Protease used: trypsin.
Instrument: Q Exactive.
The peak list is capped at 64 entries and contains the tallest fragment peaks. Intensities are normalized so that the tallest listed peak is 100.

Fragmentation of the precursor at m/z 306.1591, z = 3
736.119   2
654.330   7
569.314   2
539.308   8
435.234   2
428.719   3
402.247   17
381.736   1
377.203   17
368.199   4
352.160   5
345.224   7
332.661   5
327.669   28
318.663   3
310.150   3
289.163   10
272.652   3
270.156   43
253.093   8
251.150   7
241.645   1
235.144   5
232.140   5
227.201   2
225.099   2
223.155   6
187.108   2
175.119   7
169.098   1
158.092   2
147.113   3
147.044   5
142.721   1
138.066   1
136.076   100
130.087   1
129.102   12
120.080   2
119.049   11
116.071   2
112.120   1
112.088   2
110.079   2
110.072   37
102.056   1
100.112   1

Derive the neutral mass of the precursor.
M = (m/z − 1.00728) × 3 = 915.455 Da.

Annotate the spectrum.
110.072 imm. H, 112.088 imm. R-NH3, 136.076 imm. Y, 158.092 y1-NH3, 175.119 y1, 223.155 internal HI-CO, 225.099 internal DH-CO, 235.144 a2, 251.150 internal HI, 253.093 internal DH, 270.156 y4²⁺, 289.163 y2, 318.663 y5-H2O²⁺, 327.669 y5²⁺, 352.160 internal VDH, 368.199 y6-H2O²⁺, 377.203 y6²⁺, 402.247 y3, 539.308 y4, 654.330 y5

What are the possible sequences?
1. YVDHINR - 0.99

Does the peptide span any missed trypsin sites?
Missed cleavages: none.

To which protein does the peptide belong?
E3 ubiquitin-protein ligase HECW1 (Hecw1, Q8K4P8), residues 844 to 850 (not unique: other genes encoding it, 3).

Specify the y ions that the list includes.
y1, y2, y3, y4, y5 and y6.

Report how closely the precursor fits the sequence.
The calculated value is m/z 306.1594, and the resulting error is -0.9 ppm.